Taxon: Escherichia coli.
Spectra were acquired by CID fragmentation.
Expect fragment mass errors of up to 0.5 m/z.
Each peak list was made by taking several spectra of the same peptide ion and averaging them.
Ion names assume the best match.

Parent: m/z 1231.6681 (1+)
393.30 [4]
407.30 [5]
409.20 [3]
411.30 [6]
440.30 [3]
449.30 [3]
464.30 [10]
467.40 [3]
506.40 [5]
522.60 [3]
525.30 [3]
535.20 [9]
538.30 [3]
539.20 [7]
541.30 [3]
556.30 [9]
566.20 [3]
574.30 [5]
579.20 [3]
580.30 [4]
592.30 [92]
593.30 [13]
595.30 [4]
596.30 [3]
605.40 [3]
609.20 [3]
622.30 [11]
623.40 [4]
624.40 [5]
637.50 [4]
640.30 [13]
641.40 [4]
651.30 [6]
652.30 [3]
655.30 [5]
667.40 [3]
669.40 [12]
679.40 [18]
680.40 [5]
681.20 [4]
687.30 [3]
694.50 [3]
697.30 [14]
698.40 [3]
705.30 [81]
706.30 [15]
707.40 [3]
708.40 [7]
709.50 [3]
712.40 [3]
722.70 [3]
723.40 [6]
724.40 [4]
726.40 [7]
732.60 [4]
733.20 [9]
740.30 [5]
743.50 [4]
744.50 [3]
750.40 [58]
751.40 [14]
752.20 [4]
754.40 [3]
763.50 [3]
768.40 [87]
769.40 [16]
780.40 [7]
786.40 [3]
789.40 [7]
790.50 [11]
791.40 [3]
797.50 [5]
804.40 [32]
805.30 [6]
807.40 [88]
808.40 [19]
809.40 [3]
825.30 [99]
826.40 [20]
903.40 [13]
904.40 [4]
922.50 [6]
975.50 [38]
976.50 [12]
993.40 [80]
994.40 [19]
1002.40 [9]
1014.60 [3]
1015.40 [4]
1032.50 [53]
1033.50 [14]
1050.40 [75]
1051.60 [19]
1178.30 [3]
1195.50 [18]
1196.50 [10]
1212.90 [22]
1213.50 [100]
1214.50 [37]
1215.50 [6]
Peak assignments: 464.30 -> y(5), 535.20 -> y(6), 592.30 -> y(7), 593.30 -> y(7) isotope, 622.30 -> b(6)-H2O, 623.40 -> b(6)-H2O isotope, 640.30 -> b(6), 641.40 -> b(6) isotope, 669.40 -> a(7), 679.40 -> b(7)-H2O, 680.40 -> b(7)-H2O isotope, 697.30 -> b(7), 698.40 -> b(7) isotope, 705.30 -> y(8), 706.30 -> y(8) isotope, 750.40 -> b(8)-H2O, 751.40 -> b(8)-H2O isotope, 768.40 -> b(8), 769.40 -> b(8) isotope, 804.40 -> y(9), 805.30 -> y(9) isotope, 807.40 -> b(9)-H2O, 808.40 -> b(9)-H2O isotope, 825.30 -> b(9), 826.40 -> b(9) isotope, 903.40 -> y(10), 904.40 -> y(10) isotope, 975.50 -> b(11)-H2O, 976.50 -> b(11)-H2O isotope, 993.40 -> b(11), 994.40 -> b(11) isotope, 1002.40 -> y(11), 1032.50 -> b(12)-H2O, 1033.50 -> b(12)-H2O isotope, 1050.40 -> b(12), 1051.60 -> b(12) isotope, 1213.50 -> prec-H2O
Sequence: TQVVVLGAGPAGY (prob. 99%)
Mods: none
Elemental formula: C56H90N14O17
Calculated mass: 1230.6608 Da
Bonds covered: 10 of 12
From protein: Dihydrolipoyl dehydrogenase (lpdA, P0A9P0)